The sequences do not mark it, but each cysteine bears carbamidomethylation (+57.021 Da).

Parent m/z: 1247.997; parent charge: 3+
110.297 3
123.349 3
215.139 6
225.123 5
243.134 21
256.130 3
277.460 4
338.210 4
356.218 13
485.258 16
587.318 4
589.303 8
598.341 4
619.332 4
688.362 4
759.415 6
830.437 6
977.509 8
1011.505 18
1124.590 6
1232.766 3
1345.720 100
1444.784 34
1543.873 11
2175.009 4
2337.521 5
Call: [+42.0106]-SLLELGGNNAIIAFEDADLSLVVPSALFAAVGTAGQR
Certainty: low, 40%
Alternative assignments: -
Peak identities:
589.303: y6
688.362: y7
759.415: y8
830.437: y9
977.509: y10
1345.720: y14
1444.784: y15
1543.873: y16
243.134: b2
356.218: b3
485.258: b4
598.341: b5
1011.505: b10
1124.590: b11
225.123: b2-H2O
338.210: b3-H2O
215.139: a2
256.130: internal PSA
587.318: internal PSALFA

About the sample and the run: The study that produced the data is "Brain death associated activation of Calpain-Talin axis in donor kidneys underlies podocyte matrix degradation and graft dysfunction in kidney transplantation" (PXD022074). The sample was sourced from Homo sapiens. Recorded for this sample: run type: fraction series; material: kidney cortex biopsy, pooled; fraction: gel slice 13. Digestion: trypsin. Instrument of acquisition: Q Exactive HF.